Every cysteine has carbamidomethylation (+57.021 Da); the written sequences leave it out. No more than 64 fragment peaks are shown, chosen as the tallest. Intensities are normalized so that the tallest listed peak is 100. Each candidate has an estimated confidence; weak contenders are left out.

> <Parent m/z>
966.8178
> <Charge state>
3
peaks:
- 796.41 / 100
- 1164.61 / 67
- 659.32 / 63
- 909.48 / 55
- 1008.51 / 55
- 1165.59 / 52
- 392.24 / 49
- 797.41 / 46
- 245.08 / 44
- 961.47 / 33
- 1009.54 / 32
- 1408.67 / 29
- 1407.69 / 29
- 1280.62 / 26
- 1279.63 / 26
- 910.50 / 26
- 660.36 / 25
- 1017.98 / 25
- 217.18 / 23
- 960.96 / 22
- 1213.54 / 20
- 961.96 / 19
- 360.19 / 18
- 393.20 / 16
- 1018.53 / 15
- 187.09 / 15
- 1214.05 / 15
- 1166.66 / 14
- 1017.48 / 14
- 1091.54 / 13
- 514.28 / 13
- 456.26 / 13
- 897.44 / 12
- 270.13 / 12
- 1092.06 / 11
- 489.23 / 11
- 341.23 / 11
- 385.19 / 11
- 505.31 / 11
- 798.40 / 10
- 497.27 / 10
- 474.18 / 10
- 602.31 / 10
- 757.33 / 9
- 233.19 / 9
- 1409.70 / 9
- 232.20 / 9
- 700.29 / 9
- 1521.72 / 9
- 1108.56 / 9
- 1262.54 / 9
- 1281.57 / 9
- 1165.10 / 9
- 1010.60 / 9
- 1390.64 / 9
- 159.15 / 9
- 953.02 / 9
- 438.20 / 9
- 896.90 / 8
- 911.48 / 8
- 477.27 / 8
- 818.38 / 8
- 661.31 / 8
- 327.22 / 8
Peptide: ADEGTPFFIGAGTNIQDGVVIHGLEQGR
Match probability: 99%
PTMs: none
Calculated monoisotopic mass: 2897.4308 Da
Mass error: +0.3 ppm
Taxon: Trichodesmium erythraeum
Observed mass: 2897.432 Da
Stretches of unproven order: A1-D2, E3-T5, I9-A11, G12-T13, N14-I15, G18-V19, G27-R28
Labelled peaks: 796.41 -> y_7 | 1164.61 -> y_11 | 659.32 -> y_6 | 909.48 -> y_8 | 1008.51 -> y_9 | 797.41 -> y_7 M+1 | 245.08 -> y_4^2 | 1009.54 -> y_9 M+1 | 1408.67 -> y_13 M+1 | 1407.69 -> y_13 | 1280.62 -> y_12 M+1 | 1279.63 -> y_12 | 910.50 -> y_8 M+1 | 660.36 -> y_6 M+1 | 1017.98 -> y_20^2 | 1213.54 -> y_23^2 | 360.19 -> y_3 | 187.09 -> b_2 | 1091.54 -> y_21^2 | 897.44 -> y_17^2 | 489.23 -> y_4 | 474.18 -> b_5 | 602.31 -> y_5 | 232.20 -> y_2 | 700.29 -> b_7-H2O | 1262.54 -> y_12-NH3 | 1165.10 -> y_22^2 | 1390.64 -> y_13-NH3 | 818.38 -> y_15^2

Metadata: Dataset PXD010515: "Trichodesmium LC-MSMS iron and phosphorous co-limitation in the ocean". Sample origin: Trichodesmium erythraeum IMS101. Sample conditions: strain: IMS101. The peptides result from digestion with trypsin. Acquisition was done on Orbitrap Fusion. Low-resolution MS/MS; allow 0.5 m/z on fragment masses.